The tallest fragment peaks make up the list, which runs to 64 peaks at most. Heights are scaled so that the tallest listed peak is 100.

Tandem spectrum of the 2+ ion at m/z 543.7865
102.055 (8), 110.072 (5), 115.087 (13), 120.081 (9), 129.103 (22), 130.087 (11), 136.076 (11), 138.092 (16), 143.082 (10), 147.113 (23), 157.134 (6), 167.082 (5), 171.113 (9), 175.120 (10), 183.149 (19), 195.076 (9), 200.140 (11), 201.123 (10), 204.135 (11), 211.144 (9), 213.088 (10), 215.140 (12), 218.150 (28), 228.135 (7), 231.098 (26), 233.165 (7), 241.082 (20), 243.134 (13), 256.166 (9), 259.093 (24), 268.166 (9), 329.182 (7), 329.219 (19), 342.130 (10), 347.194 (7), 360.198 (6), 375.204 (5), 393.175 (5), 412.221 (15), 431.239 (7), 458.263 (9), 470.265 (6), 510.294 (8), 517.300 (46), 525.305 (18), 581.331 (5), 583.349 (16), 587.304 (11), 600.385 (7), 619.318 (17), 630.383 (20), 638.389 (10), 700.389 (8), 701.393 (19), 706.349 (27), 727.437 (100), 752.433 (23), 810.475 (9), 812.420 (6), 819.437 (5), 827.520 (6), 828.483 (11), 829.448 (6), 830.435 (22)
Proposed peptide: EETPLGLEAK, probability 0.99
Formula: C47H79N11O18 | Calculated monoisotopic mass: 1085.5605 Da | Mass error: -1.8 ppm | Bonds covered: 7 of 9 | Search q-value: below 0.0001 | Protein match: Adenylate kinase (adk, P16304) | Species: Bacillus subtilis | Order not shown by the fragments: G6-L7
Fragment annotation: 102.055 (a_1) | 129.103 (y_1-H2O) | 130.087 (y_1-NH3) | 147.113 (y_1) | 171.113 (int LG) | 183.149 (int PL-CO) | 200.140 (y_2-H2O) | 201.123 (y_2-NH3) | 211.144 (int PL) | 215.140 (int LE-CO) | 218.150 (y_2) | 231.098 (a_2) | 241.082 (b_2-H2O) | 243.134 (int LE) | 259.093 (b_2) | 268.166 (int PLG) | 329.182 (y_3-H2O) | 342.130 (b_3-H2O) | 347.194 (y_3) | 470.265 (y_9-H2O++) | 510.294 (int PLGLE) | 517.300 (y_5) | 581.331 (int PLGLEA) | 630.383 (y_6) | 727.437 (y_7) | 810.475 (y_8-H2O) | 828.483 (y_8)

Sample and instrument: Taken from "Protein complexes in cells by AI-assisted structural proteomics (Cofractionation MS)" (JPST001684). Sample organism: Bacillus subtilis subsp. subtilis str. 168. The sample: strain: 168. For digestion, trypsin was used. Which instrument? Q Exactive.